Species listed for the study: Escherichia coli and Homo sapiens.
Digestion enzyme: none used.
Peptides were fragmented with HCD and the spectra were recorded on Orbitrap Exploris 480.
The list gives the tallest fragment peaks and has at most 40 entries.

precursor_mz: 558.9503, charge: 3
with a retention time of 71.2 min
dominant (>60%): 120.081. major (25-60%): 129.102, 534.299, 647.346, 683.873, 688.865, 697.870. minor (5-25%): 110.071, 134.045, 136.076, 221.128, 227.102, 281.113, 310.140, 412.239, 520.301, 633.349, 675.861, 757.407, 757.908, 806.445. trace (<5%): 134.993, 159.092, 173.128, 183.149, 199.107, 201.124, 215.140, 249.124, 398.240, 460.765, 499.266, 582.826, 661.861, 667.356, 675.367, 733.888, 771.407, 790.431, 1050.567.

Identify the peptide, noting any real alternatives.
RWRNPIPFPETFD
Confidence: very strong, 99%

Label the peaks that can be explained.
m/z 120.081: imm F
m/z 134.045: y1
m/z 159.092: imm W
m/z 199.107: int(PE-CO)
m/z 221.128: int(TF-CO)
m/z 227.102: int(PE)
m/z 249.124: int(TF)
m/z 281.113: y2
m/z 412.239: b6^2
m/z 460.765: b7^2
m/z 534.299: b8^2
m/z 582.826: b9^2
m/z 647.346: b10^2
m/z 688.865: b11-H2O^2
m/z 697.870: b11^2
m/z 771.407: b12^2
m/z 806.445: b6-NH3
m/z 1050.567: b8-NH3

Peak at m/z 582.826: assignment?
The signal at m/z 582.826 is annotated b9^2: the first 9 residues (RWRNPIPFP), charge 2+.

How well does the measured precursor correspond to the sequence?
The calculated m/z is 558.9511, so the error is -1.4 ppm.

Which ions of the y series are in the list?
y1 and y2.